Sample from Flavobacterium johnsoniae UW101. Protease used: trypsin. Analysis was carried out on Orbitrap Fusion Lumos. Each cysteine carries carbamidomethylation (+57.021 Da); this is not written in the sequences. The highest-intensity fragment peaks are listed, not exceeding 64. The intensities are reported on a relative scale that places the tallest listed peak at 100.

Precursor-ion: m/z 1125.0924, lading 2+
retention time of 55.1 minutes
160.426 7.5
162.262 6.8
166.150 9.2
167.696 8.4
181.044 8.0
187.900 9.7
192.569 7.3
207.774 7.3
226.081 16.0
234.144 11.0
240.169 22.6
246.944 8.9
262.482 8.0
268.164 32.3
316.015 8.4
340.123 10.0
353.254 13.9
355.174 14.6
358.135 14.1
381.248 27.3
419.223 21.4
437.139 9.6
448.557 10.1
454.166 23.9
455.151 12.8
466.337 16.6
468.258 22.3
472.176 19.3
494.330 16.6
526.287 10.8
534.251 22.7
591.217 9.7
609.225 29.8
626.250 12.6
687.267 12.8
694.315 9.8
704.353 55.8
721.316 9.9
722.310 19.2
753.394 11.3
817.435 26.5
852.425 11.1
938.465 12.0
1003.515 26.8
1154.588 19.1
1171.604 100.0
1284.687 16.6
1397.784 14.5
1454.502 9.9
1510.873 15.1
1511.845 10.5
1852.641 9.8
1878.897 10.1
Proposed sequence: [+42.0106]-SNNNPGILLLPAWLGIDNASK
Confidence: likely
Next best: none
Observed mass: 2248.170 Da
Peak labels: 1171.604 y11, 704.353 y7, 268.164 PGI internal, 609.225 b6-NH3, 381.248 PGIL internal, 1003.515 y9, 817.435 y8, 454.166 b4-H2O, 534.251 y5, 468.258 LPAW internal, 419.223 y4, 472.176 b4, 722.310 b7-NH3, 1154.588 y11-NH3, 494.330 PGILL internal, 1284.687 y12, 226.081 b2-H2O, 355.174 PAW internal, 1397.784 y13, 358.135 b3, 455.151 b4-NH3, 626.250 b6, 852.425 b8, 234.144 y2, 340.123 b3-H2O, 721.316 b7-H2O